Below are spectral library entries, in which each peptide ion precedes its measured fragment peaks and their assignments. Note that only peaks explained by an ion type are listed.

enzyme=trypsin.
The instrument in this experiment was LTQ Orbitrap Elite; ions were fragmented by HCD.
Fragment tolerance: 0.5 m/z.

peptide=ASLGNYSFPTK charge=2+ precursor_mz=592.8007
  913.5; 100 <y8>
  345.3; 70 <y3>
  914.5; 49 <y8+i>
  579.4; 37 <y5>
  856.4; 28 <y7>
  1026.5; 27 <y9>
  254.1; 27 <b3-18>
  742.5; 25 <y6>
  159.1; 25 <b2>
  513.7; 22 <y9^2>
  131.1; 17 <a2>
  492.2; 15 <y4>
  327.2; 13 <y3-18>
  1027.6; 13 <y9+i>
  580.3; 12 <y5+i>
  147.1; 11 <y1>
  839.5; 10 <y7-17>
  743.4; 10 <y6+i>
  136.1; 9 <immonium Y>
  896.4; 9 <y8-17>
  857.4; 9 <y7+i>
  129.1; 9 <y1-18>
  428.7; 9 <y7^2>
Est. probability: 0.99

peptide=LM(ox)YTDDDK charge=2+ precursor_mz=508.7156
  756.4; 100 <y6>
  262.1; 36 <y2>
  757.3; 30 <y6+i>
  261.1; 23 <b2>
  593.2; 21 <y5>
  903.3; 20 <y7>
  147.1; 14 <y1>
  452.4; 13 <y7^2>
  244.1; 13 <y2-18 or b2-17>
  492.2; 12 <y4>
  377.2; 10 <y3>
  129.2; 10 <y1-18>
  904.4; 9 <y7+i>
  136.1; 4 <immonium Y>
  594.2; 4 <y5+i>
  360.2; 4 <y3-17>
  424.2; 4 <b3>
  378.2; 3 <y3+i>
  576.3; 3 <y5-17>
  359.2; 3 <y3-18>
Est. probability: 0.99

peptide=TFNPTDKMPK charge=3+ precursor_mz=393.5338
  221.2; 100 <a2>
  408.9; 86 <y7^2>
  120.1; 70 <immonium F>
  244.2; 51 <y2>
  816.5; 35 <y7>
  129.2; 26 <y1-18>
  719.5; 24 <y6>
  375.2; 21 <y3>
  226.2; 16 <y2-18>
  465.9; 15 <y8^2>
  618.4; 15 <y5>
  442.3; 14 <b4-18>
  147.1; 13 <y1>
  817.5; 13 <y7+i>
  249.2; 13 <b2>
  503.3; 12 <y4>
  399.8; 12 <y7-18^2>
  539.4; 9 <y9^2>
  720.4; 7 <y6+i>
  358.2; 7 <y3-17>
  357.2; 7 <y3-18>
  345.2; 6 <b3-18>
  360.3; 6 <y6^2>
  701.4; 5 <y6-18>
  619.3; 5 <y5+i>
Est. probability: 0.99

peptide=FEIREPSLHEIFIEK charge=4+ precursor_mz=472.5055
  537.9; 100 <y13^3 or b13^3>
  581.0; 79 <y14^3 or b14^3>
  676.6; 34 <b11^2>
  458.4; 27 <y7^2>
  249.1; 24 <a2>
  546.3; 21 <b4>
  606.9; 15 <y10^2>
  276.2; 14 <y2>
  258.2; 14 <y2-18>
  619.8; 13 <b10^2>
  555.4; 13 <b9^2>
  536.4; 12 <y4>
  778.4; 11 <y6>
  649.4; 10 <y5>
  500.3; 8 <y12^3 or b12^3>
  389.3; 8 <y3>
  779.5; 7 <y6+i>
  972.5; 6 <b8>
  631.4; 6 <y5-18>
Est. probability: 0.99

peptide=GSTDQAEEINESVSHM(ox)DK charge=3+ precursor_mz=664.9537
  753.0; 100 <y13^2>
  874.7; 58 <y15^2>
  717.5; 57 <y12^2>
  653.0; 44 <y11^2>
  817.1; 36 <y14^2>
  633.3; 33 <y5>
  588.4; 31 <y10^2>
  925.2; 30 <y16^2>
  1062.5; 29 <y9>
  819.4; 26 <y7>
  228.1; 25 <b3-18>
  531.9; 21 <y9^2>
  631.3; 17 <b12^2>
  244.1; 16 <y2-18>
  343.1; 14 <b4-18>
  948.5; 14 <y8>
  820.3; 11 <y7+i>
  1063.5; 10 <y9+i>
  732.4; 10 <y6>
Est. probability: 0.99

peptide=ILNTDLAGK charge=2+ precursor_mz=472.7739
  718.4; 100 <y7>
  199.2; 96 <a2>
  831.5; 46 <y8>
  719.4; 35 <y7+i>
  464.0; 33 <prec-18^2>
  227.2; 29 <b2>
  147.1; 24 <y1>
  129.1; 18 <y1-18>
  604.3; 18 <y6>
  275.2; 17 <y3>
  832.5; 17 <y8+i>
  701.4; 14 <y7-17>
  503.4; 13 <y5>
  388.3; 12 <y4>
  416.4; 9 <y8^2>
  424.2; 9 <b4-18>
  204.1; 8 <y2>
  258.0; 8 <y3-17>
  605.4; 8 <y6+i>
Est. probability: 0.99